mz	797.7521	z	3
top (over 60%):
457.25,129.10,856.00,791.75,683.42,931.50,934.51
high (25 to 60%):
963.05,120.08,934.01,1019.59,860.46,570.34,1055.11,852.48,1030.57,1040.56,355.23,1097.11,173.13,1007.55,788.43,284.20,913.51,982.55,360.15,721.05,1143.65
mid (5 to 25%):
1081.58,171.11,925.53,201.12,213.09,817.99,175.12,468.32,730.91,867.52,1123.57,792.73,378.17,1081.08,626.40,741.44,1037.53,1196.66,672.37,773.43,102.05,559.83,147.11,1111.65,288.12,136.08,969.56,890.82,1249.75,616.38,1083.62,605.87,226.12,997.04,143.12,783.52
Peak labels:
ion	m/z
y1 +K	147.11
y13++	730.91
y14++ +D	788.43
y15++ +K	852.48
y16++ +Y	934.01
y17++ +F	1007.55
y18++ +F	1081.08
y18+++	721.05
b3 +ETF	378.17
y1-H2O	129.10
b2-H2O	213.09
b3-H2O	360.15
a1	102.05
parent-H2O+++	791.75
Imm-F	120.08
Imm-Y	136.08
y16++ iso1	934.51
y18++ iso1	1081.58
First choice: ETFFYKDGIVEFVRQLGTNK
P(correct): 90%
Modifications: none
Formula: C111H167N27O32
Mass error: +3.1 ppm
Matched intensity: 32%
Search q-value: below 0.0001
From protein: DNA gyrase subunit B (gyrB, B2URM5)
Position in protein: 233-252
Observed mass: 2390.234 Da
Probable second peptide in the scan: KLSDILLGEKIPLDVVNEQTGEIIIPANR (4+, m/z 797.71): y1 175.12, y4 457.25, y5 570.34, y6 683.42, b9 969.56, y10 1083.62

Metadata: The analysed material came from Akkermansia muciniphila ATCC BAA-835. Sample details: strain: MucT (ATCC BAA-835); material: cells; medium: basal medium; treatment: vehicle control; time: 12 h. The peptides come from proteins digested with trypsin. Fragmentation by HCD; spectra measured on Orbitrap Exploris 480.